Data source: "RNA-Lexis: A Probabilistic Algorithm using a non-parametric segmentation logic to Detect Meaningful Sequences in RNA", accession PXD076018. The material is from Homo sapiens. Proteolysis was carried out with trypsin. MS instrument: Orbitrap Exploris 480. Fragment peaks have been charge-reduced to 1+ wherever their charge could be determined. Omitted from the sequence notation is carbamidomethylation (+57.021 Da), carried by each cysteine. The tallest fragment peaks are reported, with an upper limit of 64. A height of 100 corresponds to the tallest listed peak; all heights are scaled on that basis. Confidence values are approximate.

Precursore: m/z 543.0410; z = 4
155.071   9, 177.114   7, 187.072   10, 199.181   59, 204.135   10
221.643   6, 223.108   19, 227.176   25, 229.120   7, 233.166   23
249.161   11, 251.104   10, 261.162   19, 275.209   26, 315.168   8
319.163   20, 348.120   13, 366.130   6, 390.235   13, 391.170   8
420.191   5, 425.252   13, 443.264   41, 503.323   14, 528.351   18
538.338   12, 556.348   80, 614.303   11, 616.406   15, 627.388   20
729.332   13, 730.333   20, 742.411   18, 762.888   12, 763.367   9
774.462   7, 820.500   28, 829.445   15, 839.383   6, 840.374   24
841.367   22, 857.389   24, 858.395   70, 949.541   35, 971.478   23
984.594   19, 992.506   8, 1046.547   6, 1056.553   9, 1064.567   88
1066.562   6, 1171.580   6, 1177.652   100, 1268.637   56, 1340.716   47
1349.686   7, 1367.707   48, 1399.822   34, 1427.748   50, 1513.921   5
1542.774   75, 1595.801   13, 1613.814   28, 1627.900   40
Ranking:
  KLGGSLADSYLDEGFLLDKK (prob. 99%)
Mods: none; Formula: C98H157N23O32; Theoretical neutral mass: 2168.1365 Da; Explained intensity: 65%; Bonds covered: 13 of 19; Measured neutral mass: 2168.135 Da
Peak assignments: 1177.652 [y10]; 1064.567 [y9]; 556.348 [b6]; 1542.774 [y13]; 199.181 [int LL-CO]; 1427.748 [y12]; 1340.716 [y11]; 443.264 [b5]; 949.541 [y8]; 820.500 [y7]; 1613.814 [y14]; 275.209 [y2]; 227.176 [int LL]; 233.166 [int FL-CO]; 627.388 [b7]; 223.108 [int SY-CO]; 261.162 [int FL]; 742.411 [b8]; 528.351 [a6]; 829.445 [b9]; 616.406 [y5]; 503.323 [y4]; 348.120 [int DSY-H2O]; 425.252 [b5-H2O]; 390.235 [y3]; 1595.801 [y14-H2O]; 762.888 [y13-H2O^2]; 538.338 [b6-H2O]; 187.072 [int AD]; 251.104 [int SY]; 315.168 [int LGGS]; 992.506 [b10]; 229.120 [int LD]; 366.130 [int DSY]; 1046.547 [y9-H2O]